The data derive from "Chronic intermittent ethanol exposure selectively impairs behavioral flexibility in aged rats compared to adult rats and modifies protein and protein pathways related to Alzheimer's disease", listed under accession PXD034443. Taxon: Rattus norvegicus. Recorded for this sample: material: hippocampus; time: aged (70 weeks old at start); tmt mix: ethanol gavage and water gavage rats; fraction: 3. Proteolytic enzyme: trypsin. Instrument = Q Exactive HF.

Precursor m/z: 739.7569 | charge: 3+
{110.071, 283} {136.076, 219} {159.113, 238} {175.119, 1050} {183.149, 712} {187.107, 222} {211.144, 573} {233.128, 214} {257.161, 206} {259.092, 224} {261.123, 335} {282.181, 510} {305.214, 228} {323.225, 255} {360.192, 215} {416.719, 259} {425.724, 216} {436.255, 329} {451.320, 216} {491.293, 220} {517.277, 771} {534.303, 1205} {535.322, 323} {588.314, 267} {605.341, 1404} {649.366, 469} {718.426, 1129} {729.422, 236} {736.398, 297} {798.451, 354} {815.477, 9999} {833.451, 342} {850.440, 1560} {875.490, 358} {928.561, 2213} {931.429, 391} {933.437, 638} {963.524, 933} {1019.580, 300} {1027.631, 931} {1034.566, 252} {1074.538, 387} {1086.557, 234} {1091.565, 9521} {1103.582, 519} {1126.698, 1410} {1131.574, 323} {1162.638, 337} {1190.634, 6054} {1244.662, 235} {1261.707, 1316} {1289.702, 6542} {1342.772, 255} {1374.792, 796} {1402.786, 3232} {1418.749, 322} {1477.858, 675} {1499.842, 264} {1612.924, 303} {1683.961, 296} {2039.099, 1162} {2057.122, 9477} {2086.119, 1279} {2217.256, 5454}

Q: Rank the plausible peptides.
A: (tmtpro)-VRGEETDVVLPLAPYVR
ID confidence: 99%

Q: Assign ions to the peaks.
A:
136.076  imm. Y
175.119  y1
183.149  int(LP-CO)
211.144  int(LP)
233.128  int(PY-CO)
257.161  y2-NH3
259.092  int(EE)
261.123  int(PY)
282.181  int(PLA)
305.214  whole tag
360.192  int(PYV)
517.277  y4-NH3
534.303  y4
588.314  y5-NH3
605.341  y5
718.426  y6
729.422  b4-NH3
798.451  y7-NH3
815.477  y7
875.490  b5
928.561  y8
1027.631  y9
1074.538  b7-NH3
1091.565  b7
1126.698  y10
1162.638  a8
1190.634  b8
1261.707  a9
1289.702  b9
1342.772  y12
1374.792  a10
1402.786  b10
1499.842  b11
1612.924  b12
1683.961  b13
2217.256  parent